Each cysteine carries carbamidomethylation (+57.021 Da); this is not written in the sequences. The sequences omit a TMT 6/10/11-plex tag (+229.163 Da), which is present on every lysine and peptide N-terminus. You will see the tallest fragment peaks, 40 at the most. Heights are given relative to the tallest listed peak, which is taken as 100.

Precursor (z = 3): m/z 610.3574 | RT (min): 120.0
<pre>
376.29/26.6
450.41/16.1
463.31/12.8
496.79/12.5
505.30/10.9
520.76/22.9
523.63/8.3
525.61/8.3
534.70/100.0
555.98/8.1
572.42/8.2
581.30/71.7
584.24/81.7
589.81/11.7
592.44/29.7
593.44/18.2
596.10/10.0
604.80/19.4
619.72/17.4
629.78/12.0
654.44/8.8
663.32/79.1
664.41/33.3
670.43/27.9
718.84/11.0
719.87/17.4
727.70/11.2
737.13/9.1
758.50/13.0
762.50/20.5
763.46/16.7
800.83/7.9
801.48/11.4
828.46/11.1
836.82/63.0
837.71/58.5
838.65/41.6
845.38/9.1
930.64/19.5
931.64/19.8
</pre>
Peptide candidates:
  EFLTPLHVASEK: near certain
PTMs: only the fixed ones; Monoisotopic mass: 1828.0500 Da; Mass error: +0.2 ppm; Matched intensity: 42%; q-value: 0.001; Protein: Poly [ADP-ribose] polymerase tankyrase-2 (TNKS2, Q9H2K2); Position in protein: 399-410; Protein's organism: Homo sapiens; Neutral mass: 1828.050 Da; Order taken from the database: E1-L6
Labelled peaks:
y1	376.29
y6^2	450.41
y2	505.30
b7-H2O^2	525.61
b7^2	534.70
b8^2	584.24
y3	592.44
b9^2	619.72
y4 or b10^2	663.32
b11^2	727.70
y5	762.50
b6	930.64

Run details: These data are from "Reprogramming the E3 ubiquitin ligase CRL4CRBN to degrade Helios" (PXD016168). The material is from Homo sapiens. Sample details: run type: fraction series; strain: Jurkat; material: cells; health: T-cell acute lymphoblastic leukemia cell line; time: 4 hours; tmt channels: vehicle (DMSO) x3, ALV1 1 µM, ALV2 1 µM; fraction: 21. The digesting enzyme was trypsin. Measured on Orbitrap Fusion Lumos (CID). Fragment masses are of low resolution, good to about 0.5 m/z.